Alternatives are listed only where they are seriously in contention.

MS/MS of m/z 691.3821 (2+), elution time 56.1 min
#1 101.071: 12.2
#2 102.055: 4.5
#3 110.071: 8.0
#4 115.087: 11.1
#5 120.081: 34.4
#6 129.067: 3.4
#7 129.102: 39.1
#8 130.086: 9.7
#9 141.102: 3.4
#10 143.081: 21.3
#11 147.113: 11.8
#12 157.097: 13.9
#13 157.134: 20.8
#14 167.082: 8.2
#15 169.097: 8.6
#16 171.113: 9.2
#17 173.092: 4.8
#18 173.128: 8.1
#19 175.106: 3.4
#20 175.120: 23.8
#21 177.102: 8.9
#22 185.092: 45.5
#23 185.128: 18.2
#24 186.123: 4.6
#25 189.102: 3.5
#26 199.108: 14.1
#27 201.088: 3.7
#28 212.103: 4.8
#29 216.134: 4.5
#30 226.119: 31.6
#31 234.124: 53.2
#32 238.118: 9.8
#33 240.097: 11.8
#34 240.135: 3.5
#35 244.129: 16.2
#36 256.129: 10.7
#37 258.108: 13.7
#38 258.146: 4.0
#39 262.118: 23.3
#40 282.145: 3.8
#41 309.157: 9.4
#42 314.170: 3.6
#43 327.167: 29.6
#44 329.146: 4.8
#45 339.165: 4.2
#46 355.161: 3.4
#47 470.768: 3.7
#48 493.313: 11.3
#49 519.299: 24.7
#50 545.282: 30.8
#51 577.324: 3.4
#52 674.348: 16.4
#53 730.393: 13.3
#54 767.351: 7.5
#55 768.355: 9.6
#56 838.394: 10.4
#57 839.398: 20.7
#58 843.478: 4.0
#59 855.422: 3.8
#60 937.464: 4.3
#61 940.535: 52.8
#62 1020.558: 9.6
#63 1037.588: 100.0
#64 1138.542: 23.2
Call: AATTPPIK[Carbamidomethyl]PSWR [0.90]
Calculated mass: 1380.7514 Da; Precursor mass error: -1.3 ppm; Explained intensity: 41%; Bonds covered: 8 of 11
Assigned peaks:
#1 101.071: 12.2 none
#2 102.055: 4.5 none
#3 110.071: 8.0 none
#4 115.087: 11.1 a2
#5 120.081: 34.4 none
#6 129.067: 3.4 none
#7 129.102: 39.1 none
#8 130.086: 9.7 none
#9 141.102: 3.4 none
#10 143.081: 21.3 b2
#11 147.113: 11.8 none
#12 157.097: 13.9 none
#13 157.134: 20.8 none
#14 167.082: 8.2 none
#15 169.097: 8.6 none
#16 171.113: 9.2 none
#17 173.092: 4.8 none
#18 173.128: 8.1 none
#19 175.106: 3.4 none
#20 175.120: 23.8 y1
#21 177.102: 8.9 none
#22 185.092: 45.5 none
#23 185.128: 18.2 none
#24 186.123: 4.6 none
#25 189.102: 3.5 none
#26 199.108: 14.1 none
#27 201.088: 3.7 none
#28 212.103: 4.8 none
#29 216.134: 4.5 a3
#30 226.119: 31.6 b3-H2O
#31 234.124: 53.2 none
#32 238.118: 9.8 none
#33 240.097: 11.8 none
#34 240.135: 3.5 none
#35 244.129: 16.2 b3
#36 256.129: 10.7 none
#37 258.108: 13.7 none
#38 258.146: 4.0 none
#39 262.118: 23.3 none
#40 282.145: 3.8 none
#41 309.157: 9.4 none
#42 314.170: 3.6 none
#43 327.167: 29.6 b4-H2O
#44 329.146: 4.8 none
#45 339.165: 4.2 none
#46 355.161: 3.4 none
#47 470.768: 3.7 y7(2+)
#48 493.313: 11.3 PPIK[Carbamidomethyl] internal
#49 519.299: 24.7 y8(2+)
#50 545.282: 30.8 y4
#51 577.324: 3.4 none
#52 674.348: 16.4 none
#53 730.393: 13.3 y5
#54 767.351: 7.5 none
#55 768.355: 9.6 none
#56 838.394: 10.4 none
#57 839.398: 20.7 none
#58 843.478: 4.0 y6
#59 855.422: 3.8 none
#60 937.464: 4.3 none
#61 940.535: 52.8 y7
#62 1020.558: 9.6 y8-NH3
#63 1037.588: 100.0 y8
#64 1138.542: 23.2 none

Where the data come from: The study covers Homo sapiens and Mus musculus. The sample: strain: Pan02 (pancreatic cancer cell line); material: exosomes from cell culture supernatant; extract: sequential ultracentrifugation, tryptic digest. The protease used was trypsin. How were the ions fragmented? By HCD.